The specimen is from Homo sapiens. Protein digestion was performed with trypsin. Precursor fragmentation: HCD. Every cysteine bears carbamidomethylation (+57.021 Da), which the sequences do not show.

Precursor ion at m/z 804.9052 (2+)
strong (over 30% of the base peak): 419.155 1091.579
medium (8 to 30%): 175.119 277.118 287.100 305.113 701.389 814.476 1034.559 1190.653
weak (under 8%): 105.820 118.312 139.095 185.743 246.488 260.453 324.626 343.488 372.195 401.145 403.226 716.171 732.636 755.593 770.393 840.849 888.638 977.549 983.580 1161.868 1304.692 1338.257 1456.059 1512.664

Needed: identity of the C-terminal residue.
R = arginine.

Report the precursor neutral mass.
The neutral mass is 1607.796 Da, from (m/z − 1.00728) × 2.

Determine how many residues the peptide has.
The peptide has 14 residues.

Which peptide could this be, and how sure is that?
{"[+42.0106]-DFNVGGYIQAVLDR": 0.99}

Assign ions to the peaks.
175.119 y1; 403.226 y3; 701.389 y6; 814.476 y7; 977.549 y8; 1034.559 y9; 1091.579 y10; 1190.653 y11; 1304.692 y12; 305.113 b2; 419.155 b3; 287.100 b2-H2O; 401.145 b3-H2O; 277.118 a2

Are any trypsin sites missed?
Missed sites: 0.

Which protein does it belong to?
Glycogen phosphorylase, muscle form (PYGM, P11217), residues 257 to 270.